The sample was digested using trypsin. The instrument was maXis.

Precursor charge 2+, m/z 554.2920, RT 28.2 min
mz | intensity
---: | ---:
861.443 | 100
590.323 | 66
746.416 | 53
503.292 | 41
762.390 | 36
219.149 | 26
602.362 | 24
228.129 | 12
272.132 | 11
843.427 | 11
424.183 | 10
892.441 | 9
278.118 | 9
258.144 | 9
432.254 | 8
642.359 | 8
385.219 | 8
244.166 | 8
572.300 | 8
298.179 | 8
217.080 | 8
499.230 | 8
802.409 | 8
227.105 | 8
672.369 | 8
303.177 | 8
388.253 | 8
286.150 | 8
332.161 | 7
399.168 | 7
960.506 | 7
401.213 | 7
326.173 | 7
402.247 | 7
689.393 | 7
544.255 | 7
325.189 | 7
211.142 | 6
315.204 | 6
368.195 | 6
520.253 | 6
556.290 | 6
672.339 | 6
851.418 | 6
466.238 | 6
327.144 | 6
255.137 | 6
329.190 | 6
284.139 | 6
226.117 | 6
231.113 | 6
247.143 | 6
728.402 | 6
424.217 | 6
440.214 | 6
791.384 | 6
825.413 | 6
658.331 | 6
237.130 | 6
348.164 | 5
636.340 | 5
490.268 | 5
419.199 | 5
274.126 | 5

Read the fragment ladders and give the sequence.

The precursor sits at m/z 554.2920 with charge 2+, so the neutral mass is 1106.569 Da.

y series, reading in from the C-terminus, initial value water plus a proton (19.018):
y2 303.177: +284.159 = a gap that may be Q + R (this step gives no order)
y3 402.247: +99.070 = V
y4 503.292: +101.045 = T
y5 590.323: +87.031 = S
y6 689.393: +99.070 = V
y7 746.416: +57.023 = G
y8 861.443: +115.027 = D
y9 960.506: +99.063 = V
Gap from the last y ion to MH+: 147.07 = F

b series, reading in from the N-terminus, initial value a proton (1.007):
b2 247.143: +246.136 = a gap that may be F + V (this step gives no order)
b4 419.199: +172.056 = a gap that may be D + G (this step gives no order)

These singly charged ions give only part of the sequence: FVDGVSTV<284.159>.

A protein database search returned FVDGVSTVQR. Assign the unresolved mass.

284.159 Da is QR, whose residues add up to 284.160.
The peptide's calculated mass is 1106.572 Da.

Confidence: 0.99
Fragment matches: 303.177 is y2 | 402.247 is y3 | 503.292 is y4 | 590.323 is y5 | 689.393 is y6 | 746.416 is y7 | 861.443 is y8 | 960.506 is y9 | 247.143 is b2 | 419.199 is b4 | 286.150 is y2-NH3 | 385.219 is y3-NH3 | 672.369 is y6-NH3 | 728.402 is y7-H2O | 843.427 is y8-H2O | 219.149 is a2